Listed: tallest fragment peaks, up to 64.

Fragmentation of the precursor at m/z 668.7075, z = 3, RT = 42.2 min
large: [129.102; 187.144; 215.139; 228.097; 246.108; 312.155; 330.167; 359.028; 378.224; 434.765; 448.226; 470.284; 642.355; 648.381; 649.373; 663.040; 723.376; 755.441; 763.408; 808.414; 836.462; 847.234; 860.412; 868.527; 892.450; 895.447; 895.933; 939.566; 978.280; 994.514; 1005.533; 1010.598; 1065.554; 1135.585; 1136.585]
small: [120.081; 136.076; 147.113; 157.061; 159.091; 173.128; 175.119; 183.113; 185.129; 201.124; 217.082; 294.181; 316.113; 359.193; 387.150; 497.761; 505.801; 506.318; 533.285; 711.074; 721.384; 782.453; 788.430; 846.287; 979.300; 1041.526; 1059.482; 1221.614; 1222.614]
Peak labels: b7 at 755.441 | y9 at 895.447 | b10 at 1010.598 | b9 2+ at 470.284 | b8 2+ at 434.765 | b8 at 868.527 | y10 at 994.514 | y8 at 808.414 | y1-H2O at 129.102 | b6 at 642.355 | b9 at 939.566 | y11 at 1065.554 | b7 2+ at 378.224 | y12 at 1136.585 | y9 2+ at 448.226 | y1 at 147.113 | y7 at 721.384 | b10 2+ at 505.801 | internal LA at 185.129 | y11 2+ at 533.285 | y10 2+ at 497.761
Putative IDs:
1) REIVSGLLAAVSSSKASNSK	0.90
Modified residues: none | Chemical formula: C84H150N26O30 | Calculated monoisotopic mass: 2003.1011 Da | Precursor error: -0.2 ppm | Backbone bonds with an ion: 9 of 19 | From protein: Protein ITPRID2 (ITPRID2, P28290) | Location: 1236-1255 | Protein's organism: Homo sapiens | Measured neutral mass: 2003.101 Da | Residues the ladder does not order: R1-G6, S14-S19

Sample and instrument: The sample comes from Homo sapiens. The digesting enzyme was trypsin. Acquired with HCD fragmentation.